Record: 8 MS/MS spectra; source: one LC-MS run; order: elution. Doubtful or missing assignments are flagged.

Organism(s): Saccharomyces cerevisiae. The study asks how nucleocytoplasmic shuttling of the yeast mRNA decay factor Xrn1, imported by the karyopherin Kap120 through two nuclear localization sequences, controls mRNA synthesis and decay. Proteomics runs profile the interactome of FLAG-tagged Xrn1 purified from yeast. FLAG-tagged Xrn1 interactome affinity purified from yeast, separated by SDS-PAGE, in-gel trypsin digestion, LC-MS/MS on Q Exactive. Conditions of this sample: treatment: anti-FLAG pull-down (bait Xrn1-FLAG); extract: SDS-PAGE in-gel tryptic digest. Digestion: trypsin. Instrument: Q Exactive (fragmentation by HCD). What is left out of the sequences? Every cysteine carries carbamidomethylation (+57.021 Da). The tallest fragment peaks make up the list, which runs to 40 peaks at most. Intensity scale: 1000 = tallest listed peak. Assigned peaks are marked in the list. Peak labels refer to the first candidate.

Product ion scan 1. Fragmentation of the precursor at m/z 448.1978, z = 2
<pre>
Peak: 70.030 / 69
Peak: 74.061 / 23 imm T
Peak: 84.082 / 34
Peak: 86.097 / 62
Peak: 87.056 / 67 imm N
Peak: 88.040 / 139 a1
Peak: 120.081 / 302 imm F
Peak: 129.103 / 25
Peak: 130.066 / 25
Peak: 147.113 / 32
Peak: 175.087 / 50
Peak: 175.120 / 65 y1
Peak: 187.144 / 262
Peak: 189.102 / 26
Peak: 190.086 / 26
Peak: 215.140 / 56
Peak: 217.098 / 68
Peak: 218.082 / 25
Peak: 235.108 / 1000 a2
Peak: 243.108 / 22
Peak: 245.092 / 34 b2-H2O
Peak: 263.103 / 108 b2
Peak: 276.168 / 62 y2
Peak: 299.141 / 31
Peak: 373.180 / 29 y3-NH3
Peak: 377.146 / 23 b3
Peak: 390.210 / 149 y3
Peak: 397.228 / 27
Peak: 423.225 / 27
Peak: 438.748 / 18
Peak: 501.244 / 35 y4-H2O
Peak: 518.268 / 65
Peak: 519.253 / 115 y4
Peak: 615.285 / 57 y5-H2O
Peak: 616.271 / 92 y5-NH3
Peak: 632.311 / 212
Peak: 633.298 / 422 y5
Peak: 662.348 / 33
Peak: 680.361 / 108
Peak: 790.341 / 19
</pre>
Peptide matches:
- DFNQ[Deamidated]NTR: likely
- DFN[Deamidated]QNTR: unlikely
Positional isomers that this scan does not fully resolve.
Protein match: 5'-3' exoribonuclease 1 (XRN1, P22147); Location: 193-199

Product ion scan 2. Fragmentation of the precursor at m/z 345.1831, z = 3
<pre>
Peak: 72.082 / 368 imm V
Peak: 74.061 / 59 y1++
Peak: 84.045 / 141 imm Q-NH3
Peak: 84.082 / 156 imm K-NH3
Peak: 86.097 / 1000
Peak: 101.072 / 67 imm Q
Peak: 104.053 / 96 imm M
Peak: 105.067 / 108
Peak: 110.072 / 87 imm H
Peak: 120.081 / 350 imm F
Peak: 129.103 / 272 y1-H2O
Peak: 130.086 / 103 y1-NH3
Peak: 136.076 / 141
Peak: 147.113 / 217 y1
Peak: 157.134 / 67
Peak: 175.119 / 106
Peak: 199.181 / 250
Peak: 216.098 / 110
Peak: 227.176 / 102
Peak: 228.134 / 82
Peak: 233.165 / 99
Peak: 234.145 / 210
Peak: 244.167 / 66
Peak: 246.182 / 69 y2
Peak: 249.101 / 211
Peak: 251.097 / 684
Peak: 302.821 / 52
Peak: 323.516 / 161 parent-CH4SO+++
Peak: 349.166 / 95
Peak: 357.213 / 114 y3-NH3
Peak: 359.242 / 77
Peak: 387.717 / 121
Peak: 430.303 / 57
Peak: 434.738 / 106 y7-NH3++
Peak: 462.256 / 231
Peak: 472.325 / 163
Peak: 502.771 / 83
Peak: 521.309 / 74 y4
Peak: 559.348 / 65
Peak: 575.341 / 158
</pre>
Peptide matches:
- M[Oxidation]QHVFQVK via the M+1 peak: possible

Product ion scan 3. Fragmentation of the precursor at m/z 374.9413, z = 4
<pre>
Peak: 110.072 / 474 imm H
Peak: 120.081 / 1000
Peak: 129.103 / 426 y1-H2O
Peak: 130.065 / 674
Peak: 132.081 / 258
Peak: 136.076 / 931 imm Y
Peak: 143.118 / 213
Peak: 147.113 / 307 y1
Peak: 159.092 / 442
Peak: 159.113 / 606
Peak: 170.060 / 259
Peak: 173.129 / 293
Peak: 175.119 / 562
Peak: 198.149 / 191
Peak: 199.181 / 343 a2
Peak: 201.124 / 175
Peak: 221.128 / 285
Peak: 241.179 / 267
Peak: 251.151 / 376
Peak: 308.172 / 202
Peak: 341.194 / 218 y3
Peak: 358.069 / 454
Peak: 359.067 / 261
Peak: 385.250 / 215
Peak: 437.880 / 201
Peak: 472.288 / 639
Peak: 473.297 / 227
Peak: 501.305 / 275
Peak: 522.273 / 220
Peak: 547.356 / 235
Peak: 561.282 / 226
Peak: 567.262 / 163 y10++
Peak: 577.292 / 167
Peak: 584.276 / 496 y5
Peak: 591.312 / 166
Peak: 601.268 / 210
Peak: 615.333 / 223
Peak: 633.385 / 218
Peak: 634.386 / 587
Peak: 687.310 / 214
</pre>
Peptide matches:
- LLHTDGYINEHGK: possible

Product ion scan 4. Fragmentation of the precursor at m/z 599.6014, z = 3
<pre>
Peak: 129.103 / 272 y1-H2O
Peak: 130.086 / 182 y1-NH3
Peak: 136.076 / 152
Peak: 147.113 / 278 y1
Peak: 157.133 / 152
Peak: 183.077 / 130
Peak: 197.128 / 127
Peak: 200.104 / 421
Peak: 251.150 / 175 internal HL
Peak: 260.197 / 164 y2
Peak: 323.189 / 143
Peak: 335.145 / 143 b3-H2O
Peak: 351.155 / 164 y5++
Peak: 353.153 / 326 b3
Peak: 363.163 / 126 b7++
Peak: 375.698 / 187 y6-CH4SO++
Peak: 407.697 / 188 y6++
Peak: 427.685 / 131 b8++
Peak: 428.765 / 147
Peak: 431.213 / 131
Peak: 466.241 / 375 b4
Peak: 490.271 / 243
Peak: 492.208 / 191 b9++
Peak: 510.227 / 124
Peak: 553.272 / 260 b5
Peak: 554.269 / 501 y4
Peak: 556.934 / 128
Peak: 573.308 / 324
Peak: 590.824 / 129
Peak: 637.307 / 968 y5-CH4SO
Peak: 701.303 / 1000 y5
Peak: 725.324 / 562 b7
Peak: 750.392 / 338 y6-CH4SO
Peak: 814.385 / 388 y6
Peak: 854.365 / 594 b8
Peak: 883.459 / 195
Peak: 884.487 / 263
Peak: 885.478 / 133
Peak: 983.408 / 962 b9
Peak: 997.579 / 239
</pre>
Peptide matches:
- SQHLSGDEEIM[Oxidation]MM[Dioxidation]LK: possible
- SQHLSGDEEIM[Oxidation]M[Dioxidation]MLK: possible
Positional isomers that this scan does not fully resolve.
Protein match: m7GpppN-mRNA hydrolase (DCP2, P53550); Location: 754-768

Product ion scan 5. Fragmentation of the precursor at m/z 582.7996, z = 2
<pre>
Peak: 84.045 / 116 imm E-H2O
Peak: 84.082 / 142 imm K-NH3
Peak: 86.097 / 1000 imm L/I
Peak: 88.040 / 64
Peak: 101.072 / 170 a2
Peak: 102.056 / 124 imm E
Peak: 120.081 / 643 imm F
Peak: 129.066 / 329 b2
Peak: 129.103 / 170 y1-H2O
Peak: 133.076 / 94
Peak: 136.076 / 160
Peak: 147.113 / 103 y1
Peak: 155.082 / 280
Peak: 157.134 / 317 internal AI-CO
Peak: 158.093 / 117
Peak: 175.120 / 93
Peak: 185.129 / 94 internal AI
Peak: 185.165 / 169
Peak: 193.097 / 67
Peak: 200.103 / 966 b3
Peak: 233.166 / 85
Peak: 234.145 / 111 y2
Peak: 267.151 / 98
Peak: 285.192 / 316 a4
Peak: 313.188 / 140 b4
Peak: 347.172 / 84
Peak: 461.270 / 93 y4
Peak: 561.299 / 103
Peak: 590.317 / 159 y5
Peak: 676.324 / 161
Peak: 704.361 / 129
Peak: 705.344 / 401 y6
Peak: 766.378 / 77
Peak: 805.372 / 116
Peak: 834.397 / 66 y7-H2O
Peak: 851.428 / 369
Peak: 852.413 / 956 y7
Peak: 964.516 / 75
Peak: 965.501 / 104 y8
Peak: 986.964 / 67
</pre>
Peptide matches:
- GAAIFN[Deamidated]ENLSK: confident
Molecular formula: C51H81N13O18; Intensity explained: 73%; Protein match: m7GpppN-mRNA hydrolase (DCP2, P53550); Location: 107-117

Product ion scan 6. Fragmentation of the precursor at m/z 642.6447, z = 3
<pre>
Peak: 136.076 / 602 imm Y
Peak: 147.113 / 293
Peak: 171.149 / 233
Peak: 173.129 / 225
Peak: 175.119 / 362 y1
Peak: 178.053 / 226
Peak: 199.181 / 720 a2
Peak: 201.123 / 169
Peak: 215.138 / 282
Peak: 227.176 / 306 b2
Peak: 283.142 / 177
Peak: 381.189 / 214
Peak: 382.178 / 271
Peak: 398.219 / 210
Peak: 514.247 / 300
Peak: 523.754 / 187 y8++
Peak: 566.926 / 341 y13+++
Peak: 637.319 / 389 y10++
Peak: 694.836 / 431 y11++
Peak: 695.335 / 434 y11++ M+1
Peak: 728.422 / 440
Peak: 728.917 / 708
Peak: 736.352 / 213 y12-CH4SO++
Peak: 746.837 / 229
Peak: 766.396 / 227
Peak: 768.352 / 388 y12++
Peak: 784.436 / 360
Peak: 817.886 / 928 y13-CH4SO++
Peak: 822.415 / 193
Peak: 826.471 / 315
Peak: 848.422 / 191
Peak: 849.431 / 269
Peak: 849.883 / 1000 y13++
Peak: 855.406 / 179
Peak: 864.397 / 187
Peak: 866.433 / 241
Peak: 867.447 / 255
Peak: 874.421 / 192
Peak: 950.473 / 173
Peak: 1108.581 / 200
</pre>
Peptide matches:
- LIYM[Oxidation]DNISPEECIRR via the M+1 peak: probable
Molecular formula: C81H133N23O27S2; Intensity explained: 48%; Protein match: Ribosome biogenesis protein BMS1 (BMS1, Q08965); Location: 552-566

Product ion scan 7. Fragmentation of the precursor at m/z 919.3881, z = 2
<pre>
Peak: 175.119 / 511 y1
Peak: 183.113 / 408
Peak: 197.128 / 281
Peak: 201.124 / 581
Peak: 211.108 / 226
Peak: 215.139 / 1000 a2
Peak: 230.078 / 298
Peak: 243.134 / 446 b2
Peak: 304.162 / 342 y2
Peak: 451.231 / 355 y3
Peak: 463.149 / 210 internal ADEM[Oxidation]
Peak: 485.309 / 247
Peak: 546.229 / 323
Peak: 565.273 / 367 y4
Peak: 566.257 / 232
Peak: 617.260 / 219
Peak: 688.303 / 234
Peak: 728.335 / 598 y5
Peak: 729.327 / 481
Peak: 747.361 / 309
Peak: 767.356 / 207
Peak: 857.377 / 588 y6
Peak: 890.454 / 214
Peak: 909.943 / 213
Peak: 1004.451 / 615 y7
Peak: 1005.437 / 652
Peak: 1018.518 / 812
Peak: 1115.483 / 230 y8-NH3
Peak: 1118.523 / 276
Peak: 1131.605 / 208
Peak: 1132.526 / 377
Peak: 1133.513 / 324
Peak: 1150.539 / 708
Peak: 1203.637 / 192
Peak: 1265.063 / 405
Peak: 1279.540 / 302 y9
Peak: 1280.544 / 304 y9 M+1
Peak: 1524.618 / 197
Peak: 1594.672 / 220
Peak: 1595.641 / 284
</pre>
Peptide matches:
- EIADEM[Oxidation]QFEYNFER via the M+1 peak: likely

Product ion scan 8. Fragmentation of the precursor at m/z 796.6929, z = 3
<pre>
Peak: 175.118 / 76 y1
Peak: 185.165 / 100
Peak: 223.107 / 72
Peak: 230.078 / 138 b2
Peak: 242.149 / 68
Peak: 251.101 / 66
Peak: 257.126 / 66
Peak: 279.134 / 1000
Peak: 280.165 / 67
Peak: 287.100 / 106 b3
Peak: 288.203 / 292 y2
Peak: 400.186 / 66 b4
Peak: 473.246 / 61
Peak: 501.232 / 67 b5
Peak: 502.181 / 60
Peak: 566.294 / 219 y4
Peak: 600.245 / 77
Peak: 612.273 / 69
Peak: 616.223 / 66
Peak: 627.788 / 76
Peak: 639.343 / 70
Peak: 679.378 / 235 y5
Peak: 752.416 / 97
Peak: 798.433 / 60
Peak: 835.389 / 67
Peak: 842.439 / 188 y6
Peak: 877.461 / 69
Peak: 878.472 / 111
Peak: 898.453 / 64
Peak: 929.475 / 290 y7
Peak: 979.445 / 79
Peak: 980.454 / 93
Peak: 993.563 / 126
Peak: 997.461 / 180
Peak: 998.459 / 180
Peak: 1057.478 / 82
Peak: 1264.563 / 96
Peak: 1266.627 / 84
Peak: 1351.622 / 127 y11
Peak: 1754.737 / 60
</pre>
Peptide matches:
- NDGLTFACGTSN[Deamidated]GYSYIYDLR: likely
- NDGLTFACGTSNGYSYIYDLR via the M+1 peak: unlikely
Either deamidation, or the instrument picked a heavier isotope.
Protein match: Ribosome biogenesis protein ENP2 (ENP2, P48234); Location: 238-258